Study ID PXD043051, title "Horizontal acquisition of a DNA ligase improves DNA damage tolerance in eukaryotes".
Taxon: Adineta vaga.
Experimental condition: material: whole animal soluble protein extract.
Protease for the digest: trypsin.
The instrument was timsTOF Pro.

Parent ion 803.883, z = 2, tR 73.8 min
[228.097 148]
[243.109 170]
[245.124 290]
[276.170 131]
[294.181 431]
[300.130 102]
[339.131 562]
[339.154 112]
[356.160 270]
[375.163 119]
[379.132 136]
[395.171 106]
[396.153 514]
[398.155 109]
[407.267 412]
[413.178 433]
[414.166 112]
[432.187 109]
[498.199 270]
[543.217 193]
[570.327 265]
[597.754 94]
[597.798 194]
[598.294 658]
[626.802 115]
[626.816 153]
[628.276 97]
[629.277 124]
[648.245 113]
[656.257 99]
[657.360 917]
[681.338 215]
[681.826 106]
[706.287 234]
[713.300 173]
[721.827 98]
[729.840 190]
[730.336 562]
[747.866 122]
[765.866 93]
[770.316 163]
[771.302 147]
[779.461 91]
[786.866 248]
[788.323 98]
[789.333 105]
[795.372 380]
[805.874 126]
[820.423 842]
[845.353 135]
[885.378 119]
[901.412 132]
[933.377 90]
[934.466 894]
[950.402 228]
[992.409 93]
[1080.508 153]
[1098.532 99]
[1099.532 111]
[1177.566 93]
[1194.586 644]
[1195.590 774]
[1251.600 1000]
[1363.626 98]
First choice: (+42.01)-ANQGPYNYSYIFK
Probability: 99%
Not ruled out: none in contention
Mods: acetylation on the N-terminus
Elemental formula: C76H103N17O22
Explained intensity: 66%
Bond coverage: 9 of 12
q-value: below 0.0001
Observed mass: 1605.751 Da
Order not fixed by the main ion series: A1-N2, P5-Y6, F12-K13
Annotation: 228.097 b2 | 243.109 internal NQ | 276.170 y2-H2O | 294.181 y2 | 300.130 internal NQG | 339.131 b3-NH3 | 356.160 b3 | 395.171 b4-H2O | 396.153 b4-NH3 | 407.267 y3 | 413.178 b4 | 414.166 internal YSY | 432.187 internal GPYN | 570.327 y4 | 597.798 y9²⁺ | 656.257 b6-NH3 | 657.360 y5 | 681.338 y11-H2O²⁺ | 681.826 y11-NH3²⁺ | 770.316 b7-NH3 | 788.323 internal PYNYSY | 795.372 precursor-NH3²⁺ | 820.423 y6 | 933.377 b8-NH3 | 934.466 y7 | 950.402 b8 | 1080.508 y8-NH3 | 1177.566 y9-NH3 | 1194.586 y9 | 1195.590 y9 M+1 | 1251.600 y10